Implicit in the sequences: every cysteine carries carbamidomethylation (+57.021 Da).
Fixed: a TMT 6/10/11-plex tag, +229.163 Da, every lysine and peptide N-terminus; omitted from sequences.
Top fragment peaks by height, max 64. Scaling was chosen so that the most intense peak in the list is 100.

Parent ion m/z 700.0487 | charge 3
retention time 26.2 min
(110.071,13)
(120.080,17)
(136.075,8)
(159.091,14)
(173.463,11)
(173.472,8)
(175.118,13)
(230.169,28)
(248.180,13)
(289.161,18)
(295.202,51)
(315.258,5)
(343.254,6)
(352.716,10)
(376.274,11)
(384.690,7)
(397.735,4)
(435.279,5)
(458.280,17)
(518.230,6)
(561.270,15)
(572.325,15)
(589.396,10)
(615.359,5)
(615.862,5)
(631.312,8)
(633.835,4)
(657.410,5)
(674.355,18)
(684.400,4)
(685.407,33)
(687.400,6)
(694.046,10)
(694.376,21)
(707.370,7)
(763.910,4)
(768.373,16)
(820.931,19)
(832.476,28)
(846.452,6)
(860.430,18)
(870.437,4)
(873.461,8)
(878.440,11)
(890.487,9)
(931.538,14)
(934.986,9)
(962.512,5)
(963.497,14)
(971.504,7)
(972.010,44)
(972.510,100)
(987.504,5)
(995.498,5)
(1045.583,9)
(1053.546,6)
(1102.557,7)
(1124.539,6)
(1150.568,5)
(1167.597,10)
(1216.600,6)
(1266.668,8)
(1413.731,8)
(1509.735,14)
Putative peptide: LDNIFVNYGEDGKR
Probability: 0.99
Modifications: only the fixed ones
Elemental formula: C88[13C]8H150N22[15N]2O28
Monoisotopic mass: 2097.1260 Da
Source protein: non-specific serine/threonine protein kinase (CTHT_0070000, G0SHH1)
Protein positions: 143-156
Organism: Chaetomium thermophilum
Order taken from the database: G9-E10, G12-K13
Annotation: 175.118 y1 | 589.396 y3 | 295.202 y3^2+ | 352.716 y4^2+ | 890.487 y6 | 1053.546 y7 | 1167.597 y8 | 1266.668 y9 | 633.835 y9^2+ | 1413.731 y10 | 707.370 y10^2+ | 763.910 y11^2+ | 820.931 y12^2+ | 878.440 y13^2+ | 343.254 b1 | 458.280 b2 | 572.325 b3 | 685.407 b4 | 832.476 b5 | 931.538 b6 | 1045.583 b7 | 1509.735 b11 | 962.512 b13^2+ | 687.400 y4-NH3 | 873.461 y6-NH3 | 1150.568 y8-NH3 | 315.258 a1 | 657.410 a4 | 694.046 p-H2O^3+ | 694.376 p-NH3^3+ | 120.080 F immonium | 136.075 Y immonium | 230.169 intact tag

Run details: Species: Thermochaetoides thermophila. The sample: strain: CGMCC 3.17990; material: mycelium; medium: CCM medium; time: 3 days growth; temperature: 30, 50 and 55 °C mixed in one TMT set; fraction: 7. Cleavage enzyme: trypsin. Instrument = Q Exactive Plus; fragmentation = HCD.